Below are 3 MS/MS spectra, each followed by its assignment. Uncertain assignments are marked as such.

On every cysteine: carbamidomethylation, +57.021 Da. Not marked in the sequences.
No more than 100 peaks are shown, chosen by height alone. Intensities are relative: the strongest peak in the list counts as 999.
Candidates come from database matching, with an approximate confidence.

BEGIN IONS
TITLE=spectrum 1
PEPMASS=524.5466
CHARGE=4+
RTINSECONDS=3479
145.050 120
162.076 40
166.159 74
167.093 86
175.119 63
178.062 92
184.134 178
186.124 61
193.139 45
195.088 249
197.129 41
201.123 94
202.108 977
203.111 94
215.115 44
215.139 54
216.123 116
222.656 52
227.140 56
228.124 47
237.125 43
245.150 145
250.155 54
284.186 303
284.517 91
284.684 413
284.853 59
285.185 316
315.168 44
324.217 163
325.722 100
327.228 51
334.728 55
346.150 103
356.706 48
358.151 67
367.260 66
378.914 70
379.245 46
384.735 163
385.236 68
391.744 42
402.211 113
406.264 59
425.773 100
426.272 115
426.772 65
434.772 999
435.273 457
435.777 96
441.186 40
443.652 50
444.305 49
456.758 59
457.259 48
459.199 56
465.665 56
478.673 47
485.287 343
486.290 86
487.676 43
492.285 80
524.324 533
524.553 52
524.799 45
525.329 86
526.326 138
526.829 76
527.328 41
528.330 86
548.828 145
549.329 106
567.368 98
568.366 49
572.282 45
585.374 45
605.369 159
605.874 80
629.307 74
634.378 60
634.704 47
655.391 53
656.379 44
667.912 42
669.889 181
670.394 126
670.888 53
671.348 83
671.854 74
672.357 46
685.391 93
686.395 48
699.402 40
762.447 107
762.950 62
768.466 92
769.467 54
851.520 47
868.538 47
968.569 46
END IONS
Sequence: GHYTIGKEIIDPVLDRIR, probability 0.99
Mass error: -0.6 ppm
Measured neutral mass: 2094.157 Da
Order not fixed by the main ion series: G1-H2, P12-D15, R16-I17
Fragment annotation: 175.12: y_1, 444.31: y_3, 222.66: y_3++, 868.54: y_7, 434.77: y_7++, 492.29: y_8++, 548.83: y_9++, 605.37: y_10++, 669.89: y_11++, 762.45: y_13++, 195.09: b_2, 358.15: b_3, 459.20: b_4, 572.28: b_5, 629.31: b_6, 655.39: y_5-NH3, 441.19: b_4-H2O, 167.09: a_2, 315.17: int. GKE, 435.27: y_7++ M+1, 435.78: y_7++ M+2, 549.33: y_9++ M+1, 605.87: y_10++ M+1, 670.39: y_11++ M+1, 762.95: y_13++ M+1

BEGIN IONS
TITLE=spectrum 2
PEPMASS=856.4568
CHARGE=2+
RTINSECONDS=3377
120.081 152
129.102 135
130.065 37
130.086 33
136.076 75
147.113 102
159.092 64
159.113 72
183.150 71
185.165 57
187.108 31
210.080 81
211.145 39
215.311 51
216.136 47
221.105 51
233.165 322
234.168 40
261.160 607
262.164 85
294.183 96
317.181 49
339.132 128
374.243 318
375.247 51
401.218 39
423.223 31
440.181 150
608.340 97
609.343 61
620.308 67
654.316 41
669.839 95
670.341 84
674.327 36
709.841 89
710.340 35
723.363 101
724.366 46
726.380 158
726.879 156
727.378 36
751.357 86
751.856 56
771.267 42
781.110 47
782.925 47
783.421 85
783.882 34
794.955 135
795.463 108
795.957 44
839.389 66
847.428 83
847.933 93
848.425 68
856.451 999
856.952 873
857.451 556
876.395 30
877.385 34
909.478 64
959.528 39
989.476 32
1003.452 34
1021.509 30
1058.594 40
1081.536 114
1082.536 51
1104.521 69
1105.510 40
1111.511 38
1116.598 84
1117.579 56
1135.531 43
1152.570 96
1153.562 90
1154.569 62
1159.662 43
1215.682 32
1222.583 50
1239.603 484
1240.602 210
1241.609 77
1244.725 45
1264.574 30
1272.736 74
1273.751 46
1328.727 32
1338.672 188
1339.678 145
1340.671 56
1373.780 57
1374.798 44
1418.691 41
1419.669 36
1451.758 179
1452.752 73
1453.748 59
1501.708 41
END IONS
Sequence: LFAKYGEPGEVFINK, probability 0.55
Measured neutral mass: 1710.899 Da
Fragment annotation: 147.11: y_1, 374.24: y_3, 261.16: b_2, 1338.67: b_12, 669.84: b_12++, 1451.76: b_13, 726.38: b_13++, 129.10: y_1-H2O, 130.09: y_1-NH3, 233.17: a_2, 120.08: imm(F), 136.08: imm(Y), 234.17: a_2 M+1, 262.16: b_2 M+1, 375.25: y_3 M+1, 670.34: b_12++ M+1, 726.88: b_13++ M+1, 727.38: b_13++ M+2, 1339.68: b_12 M+1, 1340.67: b_12 M+2, 1452.75: b_13 M+1, 1453.75: b_13 M+2

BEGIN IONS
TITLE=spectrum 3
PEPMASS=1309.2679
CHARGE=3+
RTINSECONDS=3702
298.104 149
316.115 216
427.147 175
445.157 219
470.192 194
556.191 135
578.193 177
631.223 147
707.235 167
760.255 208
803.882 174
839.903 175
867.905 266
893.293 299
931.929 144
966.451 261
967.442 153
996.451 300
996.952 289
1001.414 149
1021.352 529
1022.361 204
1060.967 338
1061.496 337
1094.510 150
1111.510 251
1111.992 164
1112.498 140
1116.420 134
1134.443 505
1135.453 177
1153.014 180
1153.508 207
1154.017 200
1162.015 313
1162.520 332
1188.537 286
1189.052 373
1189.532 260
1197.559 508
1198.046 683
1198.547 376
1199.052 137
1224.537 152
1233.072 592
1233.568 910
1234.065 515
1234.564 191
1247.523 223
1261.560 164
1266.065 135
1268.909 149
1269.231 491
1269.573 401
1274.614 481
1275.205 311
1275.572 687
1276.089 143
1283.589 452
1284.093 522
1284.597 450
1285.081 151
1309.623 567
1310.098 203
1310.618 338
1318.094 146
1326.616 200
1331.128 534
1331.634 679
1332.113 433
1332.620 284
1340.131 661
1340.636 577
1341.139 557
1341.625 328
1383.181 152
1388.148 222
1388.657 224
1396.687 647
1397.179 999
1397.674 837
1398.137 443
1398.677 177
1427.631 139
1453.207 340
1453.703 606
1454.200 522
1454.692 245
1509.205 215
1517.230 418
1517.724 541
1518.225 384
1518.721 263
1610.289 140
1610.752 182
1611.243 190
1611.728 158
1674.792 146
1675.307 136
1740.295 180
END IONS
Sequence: RAACEQLHQQQQQQQEETTAATLLLQGEEEGEED, probability 0.99
Mass error: +3.8 ppm
Measured neutral mass: 3924.782 Da
Order not fixed by the main ion series: R1-H8, G27-E28, E30-D34
Fragment annotation: 578.19: y_5, 707.24: y_6, 893.29: y_8, 1021.35: y_9, 1134.44: y_10, 1247.52: y_11, 966.45: b_8, 1094.51: b_9, 803.88: b_13++, 867.91: b_14++, 931.93: b_15++, 996.45: b_16++, 1060.97: b_17++, 1111.51: b_18++, 1162.02: b_19++, 1197.56: b_20++, 1233.07: b_21++, 1283.59: b_22++, 1340.13: b_23++, 1396.69: b_24++, 1453.21: b_25++, 1517.23: b_26++, 1610.29: b_28++, 1674.79: b_29++, 1116.42: y_10-H2O, 1153.01: b_19-H2O++, 1188.54: b_20-H2O++, 1224.54: b_21-NH3++, 1331.13: b_23-H2O++, 1388.15: b_24-NH3++, 298.10: int. GEE-H2O, 316.12: int. GEE, 445.16: int. GEEE, 996.95: b_16++ M+1, 1022.36: y_9 M+1, 1135.45: y_10 M+1, 1153.51: b_19-H2O++ M+1, 1154.02: b_19-H2O++ M+2, 1162.52: b_19++ M+1, 1233.57: b_21++ M+1, 1234.07: b_21++ M+2, 1234.56: b_21++ M+3, 1284.09: b_22++ M+1, 1284.60: b_22++ M+2, 1331.63: b_23-H2O++ M+1, 1340.64: b_23++ M+1, 1341.14: b_23++ M+2, 1388.66: b_24-NH3++ M+1, 1397.18: b_24++ M+1, 1397.67: b_24++ M+2, 1453.70: b_25++ M+1, 1454.20: b_25++ M+2, 1454.69: b_25++ M+3, 1517.72: b_26++ M+1, 1518.23: b_26++ M+2, 1518.72: b_26++ M+3, 1675.31: b_29++ M+1

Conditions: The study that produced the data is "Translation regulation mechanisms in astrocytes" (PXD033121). The analysed material came from Mus musculus. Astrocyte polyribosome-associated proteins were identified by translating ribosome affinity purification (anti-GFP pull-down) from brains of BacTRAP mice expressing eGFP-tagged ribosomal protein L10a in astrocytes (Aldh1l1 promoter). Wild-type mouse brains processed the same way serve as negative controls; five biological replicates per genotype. For digestion, trypsin was used. Run on Q Exactive HF, fragmented with HCD.